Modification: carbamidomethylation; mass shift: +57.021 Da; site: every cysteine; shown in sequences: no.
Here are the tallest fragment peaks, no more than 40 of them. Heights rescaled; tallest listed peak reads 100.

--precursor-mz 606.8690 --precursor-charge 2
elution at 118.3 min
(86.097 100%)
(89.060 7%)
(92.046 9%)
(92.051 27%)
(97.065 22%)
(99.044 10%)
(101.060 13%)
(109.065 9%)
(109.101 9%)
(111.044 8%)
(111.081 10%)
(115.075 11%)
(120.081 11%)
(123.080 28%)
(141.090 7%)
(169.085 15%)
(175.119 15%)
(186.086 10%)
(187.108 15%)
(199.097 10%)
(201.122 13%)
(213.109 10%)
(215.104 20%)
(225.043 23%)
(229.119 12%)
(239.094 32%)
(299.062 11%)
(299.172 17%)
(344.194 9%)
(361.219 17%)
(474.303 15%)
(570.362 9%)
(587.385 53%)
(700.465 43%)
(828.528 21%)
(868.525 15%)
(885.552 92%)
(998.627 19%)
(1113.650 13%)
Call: VDIGQILLSVR - toss-up; VDIGQILISVR - toss-up
The sequence fits with Ile and with Leu.
Ion assignments for the first candidate: 86.097 (imm L/I) | 175.119 (y_1+) | 186.086 (internal GQ) | 187.108 (a_2+) | 201.122 (internal LS) | 215.104 (b_2+) | 229.119 (internal DI) | 299.172 (internal IGQ) | 344.194 (y_3-NH3+) | 361.219 (y_3+) | 474.303 (y_4+) | 570.362 (y_5-NH3+) | 587.385 (y_5+) | 700.465 (y_6+) | 828.528 (y_7+) | 868.525 (y_8-NH3+) | 885.552 (y_8+) | 998.627 (y_9+) | 1113.650 (y_10+)

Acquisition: Peptides were produced with trypsin as the protease. Fragmentation was carried out by HCD, with Q Exactive as the instrument.